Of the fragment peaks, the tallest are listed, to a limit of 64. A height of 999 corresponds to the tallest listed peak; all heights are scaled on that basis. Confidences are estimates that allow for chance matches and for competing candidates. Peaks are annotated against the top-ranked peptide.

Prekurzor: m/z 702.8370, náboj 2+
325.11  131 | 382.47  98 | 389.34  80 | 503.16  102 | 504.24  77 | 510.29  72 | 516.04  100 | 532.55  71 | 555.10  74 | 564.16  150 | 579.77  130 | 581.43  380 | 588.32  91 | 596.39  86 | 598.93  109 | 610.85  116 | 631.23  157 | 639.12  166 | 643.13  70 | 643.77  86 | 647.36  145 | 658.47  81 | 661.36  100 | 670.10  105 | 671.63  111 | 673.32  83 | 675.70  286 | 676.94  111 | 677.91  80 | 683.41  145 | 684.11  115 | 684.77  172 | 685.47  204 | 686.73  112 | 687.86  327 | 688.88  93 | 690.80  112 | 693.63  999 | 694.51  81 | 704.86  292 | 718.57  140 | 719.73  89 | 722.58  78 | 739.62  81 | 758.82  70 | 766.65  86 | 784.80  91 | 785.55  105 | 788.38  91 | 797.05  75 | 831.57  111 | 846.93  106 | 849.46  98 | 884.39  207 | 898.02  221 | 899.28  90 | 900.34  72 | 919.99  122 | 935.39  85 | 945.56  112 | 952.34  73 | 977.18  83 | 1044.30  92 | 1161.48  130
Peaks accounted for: 503.16 y4+ | 788.38 y7+ +ADV | 935.39 y8+ +F | 1161.48 y10+ +PE | 581.43 y10++ | 884.39 b8-H2O+ | 693.63 precursor-H2O++
Call: ENPEFADVVEQK
P(correct): 0.99
Modified residues: none
Molecular formula: C61H93N15O23
Calculated monoisotopic mass: 1403.6569 Da
Intensity explained: 23%
Cleavages seen: 4 of 11
Source protein: Protein RecA (recA, A0A4P9C4Q8)
Location: 326-337
Species: Eubacterium maltosivorans
Measured neutral mass: 1403.659 Da

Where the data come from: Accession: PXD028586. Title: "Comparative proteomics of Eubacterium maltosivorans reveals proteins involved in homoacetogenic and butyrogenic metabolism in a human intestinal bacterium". Organism(s): Eubacterium maltosivorans. Eubacterium maltosivorans, a human intestinal acetogen, was grown on lactate plus acetate, on H2/CO2, or on glucose to find proteins involved in lactate use and in the Wood-Ljungdahl pathway. Cell proteomes from each growth condition (three biological replicates each) were compared. Sample conditions: material: cells; time: late exponential phase. Digestion enzyme: trypsin. The fragmentation method was CID, and the measurements were made on LTQ Orbitrap. Fragment masses are of low resolution, good to about 0.5 m/z.